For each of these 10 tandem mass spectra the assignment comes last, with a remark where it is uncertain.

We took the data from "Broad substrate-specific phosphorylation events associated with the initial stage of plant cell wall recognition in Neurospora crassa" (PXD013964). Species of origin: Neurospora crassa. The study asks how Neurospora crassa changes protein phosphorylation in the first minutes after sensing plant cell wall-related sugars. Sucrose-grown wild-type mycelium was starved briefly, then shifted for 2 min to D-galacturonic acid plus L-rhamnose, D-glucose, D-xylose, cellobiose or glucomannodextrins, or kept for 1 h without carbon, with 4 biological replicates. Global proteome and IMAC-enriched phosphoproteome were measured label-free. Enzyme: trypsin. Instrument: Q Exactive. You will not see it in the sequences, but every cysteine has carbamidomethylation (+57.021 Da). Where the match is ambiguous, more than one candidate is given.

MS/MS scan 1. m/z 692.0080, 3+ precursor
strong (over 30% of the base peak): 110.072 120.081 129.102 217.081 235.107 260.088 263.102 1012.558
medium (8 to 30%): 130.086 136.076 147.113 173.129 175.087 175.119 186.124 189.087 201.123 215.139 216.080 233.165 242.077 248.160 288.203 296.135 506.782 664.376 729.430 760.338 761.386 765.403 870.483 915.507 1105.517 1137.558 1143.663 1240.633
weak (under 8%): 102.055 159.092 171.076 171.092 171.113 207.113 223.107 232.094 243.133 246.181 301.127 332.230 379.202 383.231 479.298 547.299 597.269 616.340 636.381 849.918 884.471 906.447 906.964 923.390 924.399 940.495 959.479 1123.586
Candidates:
- DFLGTHYGKDFENAFGKK | probable
Explained intensity: 45% | Backbone bonds with an ion: 8 of 17 | From protein: Mitochondrial carrier protein (NCU03561, Q1K4V9) | Residues: 102-119 | Residues the ladder does not order: D1-F2, G4-Y7, G8-D10, F11-E12, N13-A14, G16-K17
Ion assignments:
ion	m/z
y1	147.113
y3	332.230
y4	479.298
y6	664.376
y8	940.495
y11	1240.633
y15^2	849.918
y16^2	906.447
b2	263.102
y1-H2O	129.102
y1-NH3	130.086
a2	235.107
int GTH	296.135
immonium E	102.055
immonium H	110.072
immonium F	120.081
immonium Y	136.076

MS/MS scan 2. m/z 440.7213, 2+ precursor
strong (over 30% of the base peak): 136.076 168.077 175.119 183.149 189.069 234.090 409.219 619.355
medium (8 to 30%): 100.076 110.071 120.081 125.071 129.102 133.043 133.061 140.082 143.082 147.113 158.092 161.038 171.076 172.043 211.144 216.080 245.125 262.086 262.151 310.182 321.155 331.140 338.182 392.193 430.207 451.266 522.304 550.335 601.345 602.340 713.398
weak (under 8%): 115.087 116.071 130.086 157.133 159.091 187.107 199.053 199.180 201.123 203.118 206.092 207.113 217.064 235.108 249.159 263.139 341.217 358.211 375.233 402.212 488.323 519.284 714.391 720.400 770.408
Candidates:
- CTPIFSR | confident
Explained intensity: 48% | Backbone bonds with an ion: 6 of 6 | From protein: Eukaryotic translation initiation factor 2 subunit gamma (NCU02810, Q7SEK4) | Residues: 353-359 | Residues the ladder does not order: none
Ion assignments:
ion	m/z
y1	175.119
y2	262.151
y3	409.219
y4	522.304
y5	619.355
y5^2	310.182
y6	720.400
b2	262.086
y1-NH3	158.092
y2-NH3	245.125
y3-NH3	392.193
y5-H2O	601.345
a1	133.043
a2	234.090
a3	331.140
int PI-CO	183.149
int FS-CO	207.113
int PI	211.144
int FS	235.108
int PIF	358.211
immonium F	120.081

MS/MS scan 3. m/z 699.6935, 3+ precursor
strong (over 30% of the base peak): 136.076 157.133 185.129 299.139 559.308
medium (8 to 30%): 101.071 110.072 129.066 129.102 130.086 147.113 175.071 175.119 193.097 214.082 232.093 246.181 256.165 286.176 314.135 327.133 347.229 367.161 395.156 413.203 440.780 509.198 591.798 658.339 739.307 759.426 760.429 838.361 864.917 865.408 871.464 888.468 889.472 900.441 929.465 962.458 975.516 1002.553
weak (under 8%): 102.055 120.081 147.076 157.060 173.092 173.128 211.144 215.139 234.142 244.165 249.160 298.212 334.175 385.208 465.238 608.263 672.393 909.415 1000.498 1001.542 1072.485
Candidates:
- LAIAAETESDRYDTTLTVK | probable
Explained intensity: 38% | Backbone bonds with an ion: 6 of 18 | From protein: Ubiquitin carboxyl-terminal hydrolase (NCU05777, Q7S5R6) | Residues: 90-108 | Residues the ladder does not order: L1-A2, A5-L16
Ion assignments:
ion	m/z
y1	147.113
y2	246.181
y3	347.229
y15^2	864.917
y16^2	900.441
b2	185.129
b3	298.212
y1-H2O	129.102
y1-NH3	130.086
y7-H2O	759.426
a2	157.133
int AIA	256.165
int IAAE	385.208
immonium E	102.055
immonium Y	136.076

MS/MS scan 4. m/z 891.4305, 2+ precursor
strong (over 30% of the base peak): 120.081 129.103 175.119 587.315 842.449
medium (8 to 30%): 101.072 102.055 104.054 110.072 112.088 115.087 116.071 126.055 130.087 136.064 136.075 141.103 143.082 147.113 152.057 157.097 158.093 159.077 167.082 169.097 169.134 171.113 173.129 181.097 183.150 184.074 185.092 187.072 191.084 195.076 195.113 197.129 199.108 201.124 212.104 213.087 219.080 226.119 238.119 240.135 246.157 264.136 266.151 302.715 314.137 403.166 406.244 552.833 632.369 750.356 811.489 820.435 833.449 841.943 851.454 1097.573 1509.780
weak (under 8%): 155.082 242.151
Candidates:
- SMTTPQILRS[Phospho]PLSDR | probable
Explained intensity: 31% | Backbone bonds with an ion: 3 of 14 | From protein: DUF4484 domain-containing protein (NCU00167, Q7RXP1) | Residues: 401-415 | Residues the ladder does not order: S1-M2, T3-S10, P11-D14
Ion assignments:
ion	m/z
y1	175.119
y5	587.315
b2	219.080
y1-NH3	158.093
y11-H3PO4^2	632.369
b4-H2O	403.166
b10-H3PO4	1097.573
b14-H3PO4	1509.780
a2	191.084
p-H3PO4^2	842.449
immonium Q	101.072
immonium M	104.054
immonium R-NH3	112.088

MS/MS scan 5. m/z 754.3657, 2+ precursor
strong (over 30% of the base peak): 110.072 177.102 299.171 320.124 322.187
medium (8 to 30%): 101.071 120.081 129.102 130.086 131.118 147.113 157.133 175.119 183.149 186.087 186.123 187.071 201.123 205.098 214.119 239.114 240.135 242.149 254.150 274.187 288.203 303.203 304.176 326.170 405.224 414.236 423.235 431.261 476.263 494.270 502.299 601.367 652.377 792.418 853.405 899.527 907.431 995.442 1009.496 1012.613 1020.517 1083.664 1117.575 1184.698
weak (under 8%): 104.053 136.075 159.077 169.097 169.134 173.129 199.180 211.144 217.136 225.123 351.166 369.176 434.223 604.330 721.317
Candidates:
- GFDAPLDSTGLDATK | confident
Explained intensity: 29% | Backbone bonds with an ion: 9 of 14 | From protein: Spindle poison sensitivity protein Scp3 (NCU05007, Q7RWD0) | Residues: 399-413 | Residues the ladder does not order: G1-F2, S8-T9, G10-L11, D12-T14
Ion assignments:
ion	m/z
y1	147.113
y4	434.223
y6	604.330
y8	792.418
y9	907.431
y10	1020.517
y11	1117.575
b2	205.098
b3	320.124
y1-H2O	129.102
y1-NH3	130.086
a2	177.102
int PLD	326.170
immonium F	120.081

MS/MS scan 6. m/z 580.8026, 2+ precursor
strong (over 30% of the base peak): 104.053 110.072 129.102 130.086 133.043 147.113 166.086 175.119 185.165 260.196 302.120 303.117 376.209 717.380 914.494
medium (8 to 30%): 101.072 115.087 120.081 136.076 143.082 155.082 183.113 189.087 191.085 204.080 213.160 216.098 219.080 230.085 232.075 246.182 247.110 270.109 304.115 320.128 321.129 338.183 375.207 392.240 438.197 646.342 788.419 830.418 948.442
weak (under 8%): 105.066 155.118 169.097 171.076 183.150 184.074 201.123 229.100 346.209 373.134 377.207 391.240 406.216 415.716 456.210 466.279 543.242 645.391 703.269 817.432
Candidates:
- IVCAAGEDVVK | confident
Explained intensity: 35% | Backbone bonds with an ion: 6 of 10 | From protein: Mitochondrial division protein 1 (mdv1, Q7S8R5) | Residues: 591-601 | Residues the ladder does not order: I1-V2, G6-V9
Ion assignments:
ion	m/z
y1	147.113
y2	246.182
y6	646.342
y7	717.380
y8	788.419
y9	948.442
b2	213.160
y1-H2O	129.102
y1-NH3	130.086
a2	185.165
int AGED	373.134
immonium C(cam)	133.043

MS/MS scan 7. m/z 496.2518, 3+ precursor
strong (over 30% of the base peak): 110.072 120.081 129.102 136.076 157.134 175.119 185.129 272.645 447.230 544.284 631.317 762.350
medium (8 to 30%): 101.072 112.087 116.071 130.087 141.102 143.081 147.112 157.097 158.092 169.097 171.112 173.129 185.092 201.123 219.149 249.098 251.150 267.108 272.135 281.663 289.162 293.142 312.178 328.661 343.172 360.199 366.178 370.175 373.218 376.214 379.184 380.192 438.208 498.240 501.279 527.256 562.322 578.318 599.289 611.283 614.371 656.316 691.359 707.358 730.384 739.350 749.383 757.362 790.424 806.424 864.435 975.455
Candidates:
- KGDHFATVSPSGQR | confident
Explained intensity: 52% | Backbone bonds with an ion: 9 of 13 | From protein: Ribosome biogenesis protein erb1 (erb1, Q7SEM3) | Residues: 577-590 | Residues the ladder does not order: K1-H4, G12-Q13
Ion assignments:
ion	m/z
y1	175.119
y3	360.199
y4	447.230
y5	544.284
y5^2	272.645
y6	631.317
y7	730.384
b4	438.208
b5^2	293.142
b6	656.316
b6^2	328.661
b7	757.362
b7^2	379.184
y1-NH3	158.092
y3-NH3	343.172
y5-NH3	527.256
b2-NH3	169.097
b7-H2O	739.350
b7-H2O^2	370.175
int SP-CO	157.097
int TV-CO	173.129
int SP	185.092
int TV	201.123
immonium Q	101.072
immonium H	110.072
immonium R-NH3	112.087
immonium F	120.081

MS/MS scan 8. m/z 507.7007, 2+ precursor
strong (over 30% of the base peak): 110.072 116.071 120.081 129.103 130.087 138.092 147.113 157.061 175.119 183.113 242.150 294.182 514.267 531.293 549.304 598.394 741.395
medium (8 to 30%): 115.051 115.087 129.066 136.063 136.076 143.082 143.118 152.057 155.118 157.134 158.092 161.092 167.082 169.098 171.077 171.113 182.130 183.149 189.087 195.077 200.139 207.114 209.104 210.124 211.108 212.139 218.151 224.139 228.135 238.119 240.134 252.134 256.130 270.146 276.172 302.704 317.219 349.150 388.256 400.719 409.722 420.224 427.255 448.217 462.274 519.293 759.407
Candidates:
- S[Phospho]SISS[Phospho]VFK | possible
- SS[Phospho]ISS[Phospho]VFK | possible
- S[Phospho]SIS[Phospho]SVFK | unlikely
- SS[Phospho]IS[Phospho]SVFK | unlikely
From protein: Uncharacterized protein (NCU01283, V5IMD1) | Residues: 1281-1288
Ion assignments for the first candidate:
ion	m/z
y1	147.113
y2	294.182
y1-H2O	129.103
y1-NH3	130.087
y2-H2O	276.172
y4-H3PO4	462.274
y5-H3PO4	549.304
b2-H3PO4	157.061
b3-H3PO4	270.146
immonium F	120.081

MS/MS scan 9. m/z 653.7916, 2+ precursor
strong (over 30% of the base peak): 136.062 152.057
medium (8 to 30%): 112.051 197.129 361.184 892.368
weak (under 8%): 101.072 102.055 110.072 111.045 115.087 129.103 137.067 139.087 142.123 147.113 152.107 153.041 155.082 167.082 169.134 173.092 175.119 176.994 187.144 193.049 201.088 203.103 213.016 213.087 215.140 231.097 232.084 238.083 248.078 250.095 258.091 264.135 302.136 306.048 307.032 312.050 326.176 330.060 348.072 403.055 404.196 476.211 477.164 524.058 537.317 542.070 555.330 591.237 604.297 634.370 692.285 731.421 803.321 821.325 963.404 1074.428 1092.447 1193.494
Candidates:
- LTEAAETDDGER | confident
Explained intensity: 22% | Backbone bonds with an ion: 10 of 11 | From protein: Large ribosomal subunit protein uL18 (rpl-5, O59953) | Residues: 131-142 | Residues the ladder does not order: G10-E11
Ion assignments:
ion	m/z
y1	175.119
y3	361.184
y4	476.211
y5	591.237
y6	692.285
y7	821.325
y8	892.368
y9	963.404
y10	1092.447
y11	1193.494
b2	215.140
y7-H2O	803.321
y10-H2O	1074.428
b2-H2O	197.129
b3-H2O	326.176
a2	187.144
int TEA	302.136
immonium E	102.055

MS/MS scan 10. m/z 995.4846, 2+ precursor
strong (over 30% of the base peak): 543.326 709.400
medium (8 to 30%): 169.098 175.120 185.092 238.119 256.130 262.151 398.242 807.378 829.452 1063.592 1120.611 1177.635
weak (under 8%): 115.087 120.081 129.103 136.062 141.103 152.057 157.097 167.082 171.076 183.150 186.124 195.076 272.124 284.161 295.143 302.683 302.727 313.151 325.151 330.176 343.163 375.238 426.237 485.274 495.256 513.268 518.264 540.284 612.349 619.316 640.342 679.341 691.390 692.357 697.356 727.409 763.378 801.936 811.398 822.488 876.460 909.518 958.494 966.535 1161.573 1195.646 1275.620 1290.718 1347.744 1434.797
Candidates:
- TTSPASGLGGPGSIPS[Phospho]PAISR | confident
Explained intensity: 73% | Backbone bonds with an ion: 7 of 20 | From protein: UBA/TS-N domain-containing protein (NCU03622, Q1K7R1) | Residues: 145-165 | Residues the ladder does not order: T1-L8, P11-I14, P15-S16, P17-A18
Ion assignments:
ion	m/z
y1	175.120
y2	262.151
y3	375.238
y5	543.326
y7	807.378
y11	1161.573
y13	1275.620
y6-H3PO4	612.349
y7-H3PO4	709.400
y8-H3PO4	822.488
y9-H3PO4	909.518
y10-H3PO4	966.535
y11-H3PO4	1063.592
y12-H3PO4	1120.611
y13-H3PO4	1177.635
y14-H3PO4	1290.718
y15-H3PO4	1347.744
y16-H3PO4	1434.797
y18-H3PO4^2	801.936
b2-H2O	185.092
b3-H2O	272.124
b8-H2O	697.356
b10-H2O	811.398
int PA-CO	141.103
int PA	169.098
int SPA-H2O	238.119
int SPA	256.130
int PASG	313.151
int SPAS	343.163
int PASGL	426.237